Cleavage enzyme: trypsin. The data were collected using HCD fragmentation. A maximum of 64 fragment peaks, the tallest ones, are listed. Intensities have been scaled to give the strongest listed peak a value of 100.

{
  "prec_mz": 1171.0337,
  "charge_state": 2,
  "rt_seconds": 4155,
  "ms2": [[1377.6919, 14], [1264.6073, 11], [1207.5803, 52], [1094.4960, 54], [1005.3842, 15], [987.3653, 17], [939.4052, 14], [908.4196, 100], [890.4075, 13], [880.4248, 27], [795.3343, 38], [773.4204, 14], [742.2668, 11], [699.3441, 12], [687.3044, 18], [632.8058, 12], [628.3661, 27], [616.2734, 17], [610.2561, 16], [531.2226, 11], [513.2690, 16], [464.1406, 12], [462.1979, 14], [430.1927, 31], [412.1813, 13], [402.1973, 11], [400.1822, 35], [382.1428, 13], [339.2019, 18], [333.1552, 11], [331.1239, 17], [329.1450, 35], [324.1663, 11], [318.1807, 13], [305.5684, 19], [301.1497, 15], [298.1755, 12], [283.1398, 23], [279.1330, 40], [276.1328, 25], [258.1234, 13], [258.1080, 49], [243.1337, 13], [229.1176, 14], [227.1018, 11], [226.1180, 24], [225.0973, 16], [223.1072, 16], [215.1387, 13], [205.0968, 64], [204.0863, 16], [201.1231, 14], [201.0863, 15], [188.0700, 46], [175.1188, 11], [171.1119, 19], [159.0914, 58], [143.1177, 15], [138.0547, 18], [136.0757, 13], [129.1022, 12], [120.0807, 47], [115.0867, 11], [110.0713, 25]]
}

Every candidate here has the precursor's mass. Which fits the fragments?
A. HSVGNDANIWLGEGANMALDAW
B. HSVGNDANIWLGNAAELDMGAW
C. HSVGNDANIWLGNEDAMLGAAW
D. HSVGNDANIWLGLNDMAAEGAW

Answer: D

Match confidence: very strong, 99%
Annotation: imm(H) at 110.0713; imm(W) at 159.0914; y1 at 205.0968; b2 at 225.0973; internal AEG at 258.1080; y2-H2O at 258.1234; y2 at 276.1328; b3 at 324.1663; internal AAEG at 329.1450; y3 at 333.1552; internal GLND at 400.1822; y4 at 462.1979; b6 at 610.2561; b12 2+ at 632.8058; b8 at 795.3343; a9 at 880.4248; b9-H2O at 890.4075; b9 at 908.4196; b10 at 1094.4960; b11 at 1207.5803; b12 at 1264.6073; b13 at 1377.6919